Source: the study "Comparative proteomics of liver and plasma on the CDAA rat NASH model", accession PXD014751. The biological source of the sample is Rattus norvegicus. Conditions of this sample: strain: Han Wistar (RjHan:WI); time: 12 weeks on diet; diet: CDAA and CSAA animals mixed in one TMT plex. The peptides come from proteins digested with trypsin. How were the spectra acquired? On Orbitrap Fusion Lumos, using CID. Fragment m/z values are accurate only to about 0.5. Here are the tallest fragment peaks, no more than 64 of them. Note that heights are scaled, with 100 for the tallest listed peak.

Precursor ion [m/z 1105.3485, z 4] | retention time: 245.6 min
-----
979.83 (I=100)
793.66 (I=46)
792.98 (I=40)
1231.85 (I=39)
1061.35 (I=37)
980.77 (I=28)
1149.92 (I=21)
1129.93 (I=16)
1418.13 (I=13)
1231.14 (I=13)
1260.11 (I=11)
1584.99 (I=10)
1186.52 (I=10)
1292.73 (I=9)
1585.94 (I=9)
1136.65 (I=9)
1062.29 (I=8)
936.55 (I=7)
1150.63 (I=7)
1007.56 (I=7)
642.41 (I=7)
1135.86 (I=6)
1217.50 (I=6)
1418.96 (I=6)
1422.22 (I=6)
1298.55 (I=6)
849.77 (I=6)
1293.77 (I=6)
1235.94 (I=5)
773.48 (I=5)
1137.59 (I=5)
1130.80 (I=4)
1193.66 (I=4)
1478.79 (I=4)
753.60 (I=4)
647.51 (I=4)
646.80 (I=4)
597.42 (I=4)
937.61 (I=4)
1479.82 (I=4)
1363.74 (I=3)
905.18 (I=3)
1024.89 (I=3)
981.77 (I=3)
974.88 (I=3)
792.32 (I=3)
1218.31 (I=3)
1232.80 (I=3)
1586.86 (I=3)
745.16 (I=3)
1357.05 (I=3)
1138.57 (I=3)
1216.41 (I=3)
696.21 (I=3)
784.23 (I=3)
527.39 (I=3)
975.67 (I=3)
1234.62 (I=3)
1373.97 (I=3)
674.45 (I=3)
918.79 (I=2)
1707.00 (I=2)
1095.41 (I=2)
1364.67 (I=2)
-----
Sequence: [+229.1629]-ALIDMYAEGVADLDEIVLHYPYIPPGEK[+229.1629]EASLAK[+229.1629] (prob. 0.99)
Mods: a TMT 6/10/11-plex tag on the N-terminus, a TMT 6/10/11-plex tag on K28 and a TMT 6/10/11-plex tag on K34 | Formula: C195[13C]12H324N41[15N]3O59S | Mass error: -2.1 ppm | Matched intensity: 61% | Bonds covered: 18 of 33 | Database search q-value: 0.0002 | Protein's organism: Rattus norvegicus | Residues whose order the peaks leave open: A1-I3, L13-D14, E15-I16, P21-I23, P24-A30, S31-K34
Marked peaks: 527.39 b3+; 642.41 b4+; 647.51 y4+; 773.48 b5+; 792.98 y11++; 936.55 b6+; 937.61 b6+ iso1; 979.83 y14++; 1007.56 b7+; 1061.35 y15++; 1129.93 y16++; 1136.65 b8+; 1137.59 b8+ iso1; 1149.92 b19++; 1186.52 y17++; 1193.66 b9+; 1231.14 b20++; 1235.94 y18++; 1260.11 y30+++; 1292.73 b10+; 1293.77 b10+ iso1; 1357.05 y20++; 1363.74 b11+; 1364.67 b11+ iso1; 1418.13 b23++; 1478.79 b12+; 1479.82 b12+ iso1; 1584.99 y11+; 1585.94 y11+ iso1